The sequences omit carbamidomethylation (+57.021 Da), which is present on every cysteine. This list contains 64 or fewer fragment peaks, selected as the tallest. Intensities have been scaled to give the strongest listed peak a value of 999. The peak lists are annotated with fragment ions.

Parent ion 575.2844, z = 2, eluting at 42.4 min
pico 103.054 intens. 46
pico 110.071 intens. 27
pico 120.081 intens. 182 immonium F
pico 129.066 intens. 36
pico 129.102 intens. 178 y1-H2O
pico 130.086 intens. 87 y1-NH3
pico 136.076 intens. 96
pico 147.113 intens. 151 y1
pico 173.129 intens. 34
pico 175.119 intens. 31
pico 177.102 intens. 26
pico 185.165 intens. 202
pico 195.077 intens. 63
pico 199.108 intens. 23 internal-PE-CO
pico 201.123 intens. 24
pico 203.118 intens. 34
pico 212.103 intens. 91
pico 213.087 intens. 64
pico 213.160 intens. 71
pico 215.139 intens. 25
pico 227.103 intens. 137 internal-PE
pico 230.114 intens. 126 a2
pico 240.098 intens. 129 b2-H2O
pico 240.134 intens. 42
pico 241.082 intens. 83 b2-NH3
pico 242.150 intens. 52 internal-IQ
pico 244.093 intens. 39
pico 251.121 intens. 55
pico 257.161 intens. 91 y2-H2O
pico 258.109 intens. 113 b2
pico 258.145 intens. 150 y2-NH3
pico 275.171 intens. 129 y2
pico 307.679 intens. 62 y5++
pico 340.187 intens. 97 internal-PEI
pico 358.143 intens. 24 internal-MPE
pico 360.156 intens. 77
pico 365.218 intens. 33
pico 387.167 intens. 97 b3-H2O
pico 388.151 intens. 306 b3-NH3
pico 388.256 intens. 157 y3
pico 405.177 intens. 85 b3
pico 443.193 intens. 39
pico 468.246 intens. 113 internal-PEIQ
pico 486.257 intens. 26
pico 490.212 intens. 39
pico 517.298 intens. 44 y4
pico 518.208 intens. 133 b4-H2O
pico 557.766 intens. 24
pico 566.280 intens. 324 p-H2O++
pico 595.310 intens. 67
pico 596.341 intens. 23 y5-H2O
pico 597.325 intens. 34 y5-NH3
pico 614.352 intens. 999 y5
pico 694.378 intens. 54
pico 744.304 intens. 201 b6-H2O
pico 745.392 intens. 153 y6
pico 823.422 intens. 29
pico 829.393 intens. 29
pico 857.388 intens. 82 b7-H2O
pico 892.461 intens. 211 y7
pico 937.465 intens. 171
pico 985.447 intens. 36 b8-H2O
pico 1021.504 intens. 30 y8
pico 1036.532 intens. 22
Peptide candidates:
#1 QEFMPEIQK: confident
Modified residues: none
Share of listed intensity explained: 75%
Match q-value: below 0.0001
Protein: Outer membrane peptidoglycan-binding protein (SMUL_2633, A0AA86ANZ5)
Protein positions: 243-251
Measured neutral mass: 1148.554 Da
Residues the ladder does not order: none

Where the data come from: The study's record names Sulfurospirillum multivorans and Sulfurospirillum cavolei NBRC 109482. Proteomics of Sulfurospirillum multivorans and Sulfurospirillum cavolei to study fermentative hydrogen production. Cells were grown on pyruvate alone (fermentation) or pyruvate with fumarate as electron acceptor (respiration), and their proteomes were compared to identify the hydrogenase and enzymes involved in fermentation. Sample conditions: material: cells; extract: crude extract, short SDS gel cleanup. The peptides come from proteins digested with trypsin. The mass spectrometer used was Orbitrap Fusion, with HCD as the fragmentation method.